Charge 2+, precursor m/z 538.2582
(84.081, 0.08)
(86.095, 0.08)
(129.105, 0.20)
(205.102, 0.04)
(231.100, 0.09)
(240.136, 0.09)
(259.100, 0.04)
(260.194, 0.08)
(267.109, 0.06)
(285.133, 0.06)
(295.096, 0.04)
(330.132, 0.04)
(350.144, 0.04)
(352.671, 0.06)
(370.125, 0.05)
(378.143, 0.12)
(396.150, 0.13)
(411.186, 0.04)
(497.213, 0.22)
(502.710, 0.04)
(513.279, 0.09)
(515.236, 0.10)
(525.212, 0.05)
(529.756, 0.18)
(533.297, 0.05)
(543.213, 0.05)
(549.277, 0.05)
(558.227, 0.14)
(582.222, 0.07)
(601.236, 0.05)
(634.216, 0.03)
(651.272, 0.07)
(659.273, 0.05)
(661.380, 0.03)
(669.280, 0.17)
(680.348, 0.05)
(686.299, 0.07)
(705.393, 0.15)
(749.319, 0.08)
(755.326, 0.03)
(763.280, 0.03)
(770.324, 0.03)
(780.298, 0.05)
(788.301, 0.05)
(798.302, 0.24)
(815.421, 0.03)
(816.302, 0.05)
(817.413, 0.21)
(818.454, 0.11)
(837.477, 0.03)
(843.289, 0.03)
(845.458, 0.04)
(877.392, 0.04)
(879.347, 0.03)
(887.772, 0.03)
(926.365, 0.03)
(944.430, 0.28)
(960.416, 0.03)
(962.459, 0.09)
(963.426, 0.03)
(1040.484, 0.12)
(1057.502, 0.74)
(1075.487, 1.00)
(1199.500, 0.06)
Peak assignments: {"y2": 260.194, "y5": 533.297, "y6": 680.348, "y7": 817.413, "b3": 396.150, "b4": 543.213, "b7": 816.302, "b3-H2O": 378.143, "b4-H2O": 525.212, "b5-H2O": 582.222, "b7-H2O": 798.302, "a2": 231.100, "parent": 1075.487, "Imm-K-NH3": 84.081, "Imm-L/I": 86.095}
Possible sequences: {"EEHFGSEKI": "secure, 98%"}
PTMs: none
Formula: C47H70N12O17
Monoisotopic mass: 1074.4982 Da
Matched intensity: 36%
Bond coverage: 4 of 8
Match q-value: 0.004
Protein's organism: Homo sapiens
Measured neutral mass: 1074.502 Da
Stretches of unproven order: G5-E7, K8-I9

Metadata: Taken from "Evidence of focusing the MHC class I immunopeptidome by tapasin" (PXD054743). The sample is from Homo sapiens. Sample conditions: strain: LCL 721.220; material: B-lymphoblast cell line; genotype: HLA-B*44:05 with tapasin; extract: MHC class I immunoaffinity purified peptides, acid eluted; fraction: 1. These are peptides measured without any protease digest. What were the spectra measured on? TripleTOF 5600.